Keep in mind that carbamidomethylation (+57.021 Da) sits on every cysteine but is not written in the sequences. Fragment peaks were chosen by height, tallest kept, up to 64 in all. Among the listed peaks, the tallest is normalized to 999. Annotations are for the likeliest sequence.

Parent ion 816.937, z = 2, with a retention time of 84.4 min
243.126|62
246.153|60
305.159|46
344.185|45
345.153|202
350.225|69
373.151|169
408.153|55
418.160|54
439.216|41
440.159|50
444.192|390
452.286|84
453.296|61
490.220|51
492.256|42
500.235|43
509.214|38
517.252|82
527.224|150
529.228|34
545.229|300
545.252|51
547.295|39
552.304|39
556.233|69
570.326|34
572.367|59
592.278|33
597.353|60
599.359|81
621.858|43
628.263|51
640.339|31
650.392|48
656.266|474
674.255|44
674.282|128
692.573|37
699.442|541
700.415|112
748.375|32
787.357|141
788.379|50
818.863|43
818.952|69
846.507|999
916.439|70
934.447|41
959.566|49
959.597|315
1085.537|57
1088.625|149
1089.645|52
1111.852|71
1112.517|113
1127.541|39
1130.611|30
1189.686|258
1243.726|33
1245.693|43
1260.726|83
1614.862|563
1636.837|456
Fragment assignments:
m/z 699.44: y7
m/z 846.51: y8 +F
m/z 959.60: y9 +I
m/z 1088.63: y10 +E
m/z 1189.69: y11 +T
m/z 1260.73: y12 +A
m/z 373.15: b4
m/z 444.19: b5 +A
m/z 545.23: b6 +T
m/z 674.28: b7 +E
m/z 787.36: b8 +I
m/z 934.45: b9 +F
m/z 621.86: y12-H2O++
m/z 527.22: b6-H2O
m/z 656.27: b7-H2O
m/z 1127.54: b11-NH3
m/z 344.19: int(TEI)
m/z 452.29: int(PIGAL)
Top hit: AN(-17.03)GFATEIFPIGALTK (long shot, 35%)

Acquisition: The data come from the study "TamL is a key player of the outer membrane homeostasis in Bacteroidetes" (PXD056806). Material from Flavobacterium johnsoniae was analysed. Sample conditions: medium: CYE medium. Digested with trypsin. Recorded on timsTOF Pro.